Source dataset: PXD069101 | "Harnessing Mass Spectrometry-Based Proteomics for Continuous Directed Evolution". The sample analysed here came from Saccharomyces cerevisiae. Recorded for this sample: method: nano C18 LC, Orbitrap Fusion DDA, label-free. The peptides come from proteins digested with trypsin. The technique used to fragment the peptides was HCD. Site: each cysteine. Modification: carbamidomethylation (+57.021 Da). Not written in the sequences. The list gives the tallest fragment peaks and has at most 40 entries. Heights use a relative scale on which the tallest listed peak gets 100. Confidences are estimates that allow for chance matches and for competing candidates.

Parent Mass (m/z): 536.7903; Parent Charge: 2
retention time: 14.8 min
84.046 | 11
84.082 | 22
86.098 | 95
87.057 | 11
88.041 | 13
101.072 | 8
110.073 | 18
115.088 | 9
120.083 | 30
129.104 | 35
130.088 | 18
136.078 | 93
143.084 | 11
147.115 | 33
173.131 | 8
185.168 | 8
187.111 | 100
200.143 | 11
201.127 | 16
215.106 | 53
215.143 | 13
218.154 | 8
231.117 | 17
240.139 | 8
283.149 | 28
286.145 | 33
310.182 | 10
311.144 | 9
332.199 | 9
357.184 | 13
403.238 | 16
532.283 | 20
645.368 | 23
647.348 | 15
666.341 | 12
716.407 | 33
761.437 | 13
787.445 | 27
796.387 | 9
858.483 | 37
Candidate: DVAAALEANAK
Assignment confidence: firm
PTMs: none | Molecular formula: C45H77N13O17 | Monoisotopic mass: 1071.5560 Da | Mass error: +9.3 ppm | Explained intensity: 69% | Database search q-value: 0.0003 | Protein's organism: Saccharomyces cerevisiae | Peptide ends: one end was not made by the enzyme | Residues whose order the peaks leave open: D1-V2
Labelled peaks: 187.111 (a2), 86.098 (L/I immonium), 215.106 (b2), 858.483 (y9), 129.104 (y1-H2O), 716.407 (y7), 286.145 (b3), 147.115 (y1), 787.445 (y8), 645.368 (y6), 84.082 (K-NH3 immonium), 532.283 (y5), 130.088 (y1-NH3), 201.127 (y2-NH3), 403.238 (y4), 357.184 (b4), 88.041 (a1), 87.057 (N immonium), 200.143 (y2-H2O), 84.046 (E-H2O immonium), 143.084 (int. AA), 332.199 (y3), 115.088 (int. AA-CO), 218.154 (y2)